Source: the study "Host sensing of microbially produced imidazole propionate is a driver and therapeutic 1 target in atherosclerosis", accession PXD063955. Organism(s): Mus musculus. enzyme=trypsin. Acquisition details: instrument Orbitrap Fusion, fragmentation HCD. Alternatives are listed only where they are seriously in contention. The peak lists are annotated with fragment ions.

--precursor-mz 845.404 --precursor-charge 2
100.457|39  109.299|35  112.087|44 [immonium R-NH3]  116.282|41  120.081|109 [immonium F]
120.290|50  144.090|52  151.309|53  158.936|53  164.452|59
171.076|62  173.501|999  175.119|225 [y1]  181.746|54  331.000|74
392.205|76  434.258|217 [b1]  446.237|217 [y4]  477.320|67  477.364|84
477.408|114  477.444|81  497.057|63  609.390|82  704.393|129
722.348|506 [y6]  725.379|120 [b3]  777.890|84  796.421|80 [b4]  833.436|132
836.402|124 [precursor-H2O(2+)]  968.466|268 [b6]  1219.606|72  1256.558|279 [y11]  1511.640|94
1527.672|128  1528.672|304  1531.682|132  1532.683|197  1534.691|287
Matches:
  [TMTpro]-EYQAGDFEAAER: 0.99
Molecular formula: C67[13C]7H109N17[15N]2O26
Theoretical neutral mass: 1688.7967 Da
Share of listed intensity explained: 37%
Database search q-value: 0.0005
From protein: UDP-N-acetylglucosamine--peptide N-acetylglucosaminyltransferase 110 kDa subunit (Ogt, Q8CGY8)
Residues: 31-42
Species: Mus musculus
Residues whose order the peaks leave open: Y2-Q3, G5-D6, F7-E8, A9-E11